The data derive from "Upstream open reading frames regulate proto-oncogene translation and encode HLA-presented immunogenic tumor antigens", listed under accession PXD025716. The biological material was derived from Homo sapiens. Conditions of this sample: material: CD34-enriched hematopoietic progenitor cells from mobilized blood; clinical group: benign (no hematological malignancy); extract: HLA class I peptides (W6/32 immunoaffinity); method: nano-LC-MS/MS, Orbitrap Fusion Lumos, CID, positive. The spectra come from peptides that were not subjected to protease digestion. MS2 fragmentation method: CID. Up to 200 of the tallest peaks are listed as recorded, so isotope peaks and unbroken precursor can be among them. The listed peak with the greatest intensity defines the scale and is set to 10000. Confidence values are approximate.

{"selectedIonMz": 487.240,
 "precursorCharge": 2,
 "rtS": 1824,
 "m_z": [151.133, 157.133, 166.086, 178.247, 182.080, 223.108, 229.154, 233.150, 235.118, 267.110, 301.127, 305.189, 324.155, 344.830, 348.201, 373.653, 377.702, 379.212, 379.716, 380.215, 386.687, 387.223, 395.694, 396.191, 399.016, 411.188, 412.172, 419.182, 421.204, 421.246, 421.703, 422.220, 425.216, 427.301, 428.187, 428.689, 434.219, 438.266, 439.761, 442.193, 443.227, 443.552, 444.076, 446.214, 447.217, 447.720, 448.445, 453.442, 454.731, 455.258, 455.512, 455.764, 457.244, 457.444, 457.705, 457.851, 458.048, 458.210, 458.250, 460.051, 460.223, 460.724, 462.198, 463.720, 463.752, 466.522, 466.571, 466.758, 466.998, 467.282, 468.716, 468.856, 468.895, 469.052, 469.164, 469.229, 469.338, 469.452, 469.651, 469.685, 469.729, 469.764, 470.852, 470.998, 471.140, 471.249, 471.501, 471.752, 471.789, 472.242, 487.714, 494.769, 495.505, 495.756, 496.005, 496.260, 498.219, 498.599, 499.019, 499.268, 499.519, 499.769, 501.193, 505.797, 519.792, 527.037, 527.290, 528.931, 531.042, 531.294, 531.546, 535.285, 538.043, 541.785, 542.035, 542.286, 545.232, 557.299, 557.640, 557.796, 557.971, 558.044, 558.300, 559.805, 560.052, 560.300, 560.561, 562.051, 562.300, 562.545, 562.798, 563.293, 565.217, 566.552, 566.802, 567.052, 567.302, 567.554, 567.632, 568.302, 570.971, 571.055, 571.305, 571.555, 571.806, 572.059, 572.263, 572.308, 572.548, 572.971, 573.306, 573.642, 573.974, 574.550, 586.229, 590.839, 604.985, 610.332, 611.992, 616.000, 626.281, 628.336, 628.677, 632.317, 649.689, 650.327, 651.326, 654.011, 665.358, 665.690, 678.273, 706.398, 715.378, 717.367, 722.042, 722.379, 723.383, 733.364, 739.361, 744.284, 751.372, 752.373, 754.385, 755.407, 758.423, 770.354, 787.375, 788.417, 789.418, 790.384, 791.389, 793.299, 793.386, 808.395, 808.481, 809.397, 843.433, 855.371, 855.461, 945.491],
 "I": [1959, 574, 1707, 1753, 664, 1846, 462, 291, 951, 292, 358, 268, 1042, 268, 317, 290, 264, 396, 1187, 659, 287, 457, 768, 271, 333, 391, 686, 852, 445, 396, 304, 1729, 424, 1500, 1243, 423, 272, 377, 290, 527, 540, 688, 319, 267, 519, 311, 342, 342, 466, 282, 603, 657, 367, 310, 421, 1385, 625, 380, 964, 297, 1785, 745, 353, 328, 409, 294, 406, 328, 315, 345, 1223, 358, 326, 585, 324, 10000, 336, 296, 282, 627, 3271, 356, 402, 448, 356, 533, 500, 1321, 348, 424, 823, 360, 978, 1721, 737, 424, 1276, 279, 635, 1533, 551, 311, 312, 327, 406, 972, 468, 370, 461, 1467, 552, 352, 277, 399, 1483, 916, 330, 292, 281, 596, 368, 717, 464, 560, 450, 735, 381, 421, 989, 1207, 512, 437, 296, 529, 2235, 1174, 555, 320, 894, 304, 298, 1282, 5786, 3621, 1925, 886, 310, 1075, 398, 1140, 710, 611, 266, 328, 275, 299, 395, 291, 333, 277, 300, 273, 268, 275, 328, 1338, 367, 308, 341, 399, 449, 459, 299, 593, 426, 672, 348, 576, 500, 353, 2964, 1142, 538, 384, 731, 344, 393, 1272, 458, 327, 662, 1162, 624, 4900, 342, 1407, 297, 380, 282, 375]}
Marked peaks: y_1 166.086, y_2 223.108, y_3 324.155, y_4 411.188, y_5 498.219, y_6 626.281, y_7 739.361, b_2 235.118, b_3 348.201, b_6 650.327, b_7 751.372, b_8 808.395, b_4-H2O 458.250, b_6-H2O 632.317, b_7-H2O 733.364, b_8-H2O 790.384, b_8-H2O^2+ 395.694, b_8-NH3^2+ 396.191, a_7 723.383, b_6 13C 651.326, b_7 13C 752.373, b_8 13C 809.397
Peptide: HPLQSSTGF
Certainty: confident
Calculated monoisotopic mass: 972.4665 Da
Matched intensity: 16%
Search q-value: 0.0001
Protein: Transmembrane protein 131 (TMEM131, Q92545)
Position in protein: 908-916
Taxon: Homo sapiens
Measured neutral mass: 972.465 Da
Residues whose order the peaks leave open: H1-P2